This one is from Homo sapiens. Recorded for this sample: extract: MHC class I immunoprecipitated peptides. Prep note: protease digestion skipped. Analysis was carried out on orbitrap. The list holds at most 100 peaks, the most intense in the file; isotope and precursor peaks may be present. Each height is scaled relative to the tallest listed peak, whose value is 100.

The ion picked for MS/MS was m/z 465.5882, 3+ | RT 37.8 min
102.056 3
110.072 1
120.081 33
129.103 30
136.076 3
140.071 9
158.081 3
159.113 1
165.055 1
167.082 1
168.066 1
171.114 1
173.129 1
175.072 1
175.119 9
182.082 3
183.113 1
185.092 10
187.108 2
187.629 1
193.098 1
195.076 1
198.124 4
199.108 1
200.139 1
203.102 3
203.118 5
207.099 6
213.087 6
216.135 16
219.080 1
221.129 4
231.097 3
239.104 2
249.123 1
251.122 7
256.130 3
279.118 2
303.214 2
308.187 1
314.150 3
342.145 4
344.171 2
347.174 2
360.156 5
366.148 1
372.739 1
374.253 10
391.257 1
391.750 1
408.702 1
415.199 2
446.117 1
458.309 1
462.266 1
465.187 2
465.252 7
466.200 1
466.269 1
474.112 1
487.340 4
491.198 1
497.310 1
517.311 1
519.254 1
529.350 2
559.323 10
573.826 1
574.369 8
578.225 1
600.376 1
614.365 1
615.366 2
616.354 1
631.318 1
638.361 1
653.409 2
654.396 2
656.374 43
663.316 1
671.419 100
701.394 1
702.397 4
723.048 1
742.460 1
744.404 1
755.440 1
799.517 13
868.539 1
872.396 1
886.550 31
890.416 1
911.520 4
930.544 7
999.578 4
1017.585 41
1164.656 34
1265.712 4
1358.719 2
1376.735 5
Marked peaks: [(175.119, "y1+ +R"), (303.214, "y2+ +K"), (374.253, "y3+ +A"), (187.629, "y3++"), (487.340, "y4+ +I"), (574.369, "y5+ +S"), (671.419, "y6+ +P"), (799.517, "y7+ +K"), (886.550, "y8+ +S"), (1017.585, "y9+ +M"), (1164.656, "y10+ +F"), (1265.712, "y11+ +T"), (231.097, "b2+ +ET"), (653.409, "y6-H2O+"), (654.396, "y6-NH3+"), (391.257, "y7-H2O++"), (391.750, "y7-NH3++"), (868.539, "y8-H2O+"), (999.578, "y9-H2O+"), (573.826, "y10-H2O++"), (213.087, "b2-H2O+"), (360.156, "b3-H2O+"), (491.198, "b4-H2O+"), (578.225, "b5-H2O+"), (890.416, "b8-H2O+"), (102.056, "a1+"), (203.102, "a2+"), (167.082, "int. PS-H2O"), (185.092, "int. PS"), (198.124, "int. SK-H2O"), (200.139, "int. AK"), (216.135, "int. SK"), (219.080, "int. MS"), (221.129, "int. TF-CO"), (249.123, "int. TF"), (251.122, "int. FM-CO"), (279.118, "int. FM"), (347.174, "int. MSK"), (366.148, "int. FMS"), (497.310, "int. PSIAK"), (120.081, "imm F")]
Top hit: ETFMSKPSIAKR (confidence 99%)
Modifications: none; Calculated mass: 1393.7388 Da; Precursor mass error: +2.9 ppm; Share of listed intensity explained: 66%; Bonds covered: 11 of 11; Measured neutral mass: 1393.743 Da; Stretches of unproven order: none